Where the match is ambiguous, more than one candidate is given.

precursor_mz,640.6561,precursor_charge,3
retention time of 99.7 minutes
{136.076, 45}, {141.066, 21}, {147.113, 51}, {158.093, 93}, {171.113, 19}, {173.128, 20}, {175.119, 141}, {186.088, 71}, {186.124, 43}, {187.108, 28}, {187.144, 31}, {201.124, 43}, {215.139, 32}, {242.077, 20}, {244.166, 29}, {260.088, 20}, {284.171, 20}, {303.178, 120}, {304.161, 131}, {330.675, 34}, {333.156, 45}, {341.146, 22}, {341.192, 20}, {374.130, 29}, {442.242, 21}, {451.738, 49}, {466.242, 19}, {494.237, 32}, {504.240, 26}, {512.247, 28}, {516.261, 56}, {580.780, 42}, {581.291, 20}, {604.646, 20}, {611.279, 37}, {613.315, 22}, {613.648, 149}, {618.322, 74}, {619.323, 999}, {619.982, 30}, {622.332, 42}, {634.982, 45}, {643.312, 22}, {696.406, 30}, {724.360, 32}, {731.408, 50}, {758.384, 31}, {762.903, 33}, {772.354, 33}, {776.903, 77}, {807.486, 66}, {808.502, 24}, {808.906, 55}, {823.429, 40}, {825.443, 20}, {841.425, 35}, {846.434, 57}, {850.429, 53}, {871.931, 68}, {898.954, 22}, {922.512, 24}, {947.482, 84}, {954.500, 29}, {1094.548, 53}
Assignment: RM(ox)TLLEEELERAEER, high, 99%
Elemental formula: C78H134N24O30S
Theoretical neutral mass: 1918.9418 Da
Explained intensity: 48%
Bond coverage: 8 of 14
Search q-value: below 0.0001
Order not shown by the fragments: R1-T3, L4-E6, L9-E10, A12-E13
Identified fragments:
- y(1)-NH3+, 158.09
- y(1)+, 175.12
- y(2)+, 304.16
- y(5)++, 330.68
- b(3)-CH4SO+, 341.19
- y(7)++, 451.74
- y(4)+, 504.24
- y(8)++, 516.26
- y(9)++, 580.78
- precursor-CH4SO+++, 619.32
- precursor-NH3+++, 634.98
- y(5)-NH3+, 643.31
- b(6)-CH4SO+, 696.41
- y(12)++, 758.38
- y(6)-NH3+, 772.35
- b(13)++, 808.91
- b(7)-CH4SO+, 825.44

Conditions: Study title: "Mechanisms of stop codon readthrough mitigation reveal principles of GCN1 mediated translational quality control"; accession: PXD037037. Species listed for the study: Caenorhabditis elegans and Homo sapiens. Digestion: trypsin. The mass spectrometer used was Q Exactive HF, with HCD as the fragmentation method.